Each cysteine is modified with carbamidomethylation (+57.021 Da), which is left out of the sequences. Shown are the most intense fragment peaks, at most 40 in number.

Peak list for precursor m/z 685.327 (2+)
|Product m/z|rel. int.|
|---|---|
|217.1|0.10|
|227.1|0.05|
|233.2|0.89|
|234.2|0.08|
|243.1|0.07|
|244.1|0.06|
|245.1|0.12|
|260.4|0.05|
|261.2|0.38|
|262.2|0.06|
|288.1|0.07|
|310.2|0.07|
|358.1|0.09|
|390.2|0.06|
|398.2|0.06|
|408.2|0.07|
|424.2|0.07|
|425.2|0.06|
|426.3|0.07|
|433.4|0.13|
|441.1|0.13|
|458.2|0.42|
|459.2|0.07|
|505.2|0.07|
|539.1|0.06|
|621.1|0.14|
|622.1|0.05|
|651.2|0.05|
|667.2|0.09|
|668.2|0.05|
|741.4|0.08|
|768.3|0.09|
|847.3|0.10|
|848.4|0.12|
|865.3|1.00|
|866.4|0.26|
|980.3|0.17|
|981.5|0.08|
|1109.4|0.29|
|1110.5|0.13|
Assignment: FLEDPFYPGER
Match confidence: 0.99
Alternative assignments: none
PTMs: none; Theoretical neutral mass: 1368.6350 Da; Matched intensity: 78%; Backbone bonds with an ion: 6 of 10; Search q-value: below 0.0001; Observed mass: 1368.639 Da; Order not shown by the fragments: F1-L2, P8-R11
Fragment assignments:
- a2, 233.2
- b2-H2O, 243.1
- b2, 261.2
- b3, 390.2
- y7-H2O^2, 424.2
- y7^2, 433.4
- y4-NH3, 441.1
- y4, 458.2
- y4 isotope, 459.2
- b4, 505.2
- y5, 621.1
- y5 isotope, 622.1
- y6, 768.3
- y7-H2O, 847.3
- y7-NH3, 848.4
- y7, 865.3
- y7 isotope, 866.4
- y8, 980.3
- y8 isotope, 981.5
- y9, 1109.4
- y9 isotope, 1110.5

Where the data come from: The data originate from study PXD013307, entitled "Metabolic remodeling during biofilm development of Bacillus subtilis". Source species: Bacillus subtilis subsp. subtilis NCIB 3610 = ATCC 6051 = DSM 10. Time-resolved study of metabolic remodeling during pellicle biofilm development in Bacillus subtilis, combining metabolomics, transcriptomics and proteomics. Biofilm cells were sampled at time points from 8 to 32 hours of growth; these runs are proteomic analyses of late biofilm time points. Sample details: strain: NCIB 3610; material: pellicle biofilm cells; time: 32 h. Digestion was done with trypsin. Fragmentation method: HCD. Low-resolution MS/MS; allow 0.5 m/z on fragment masses.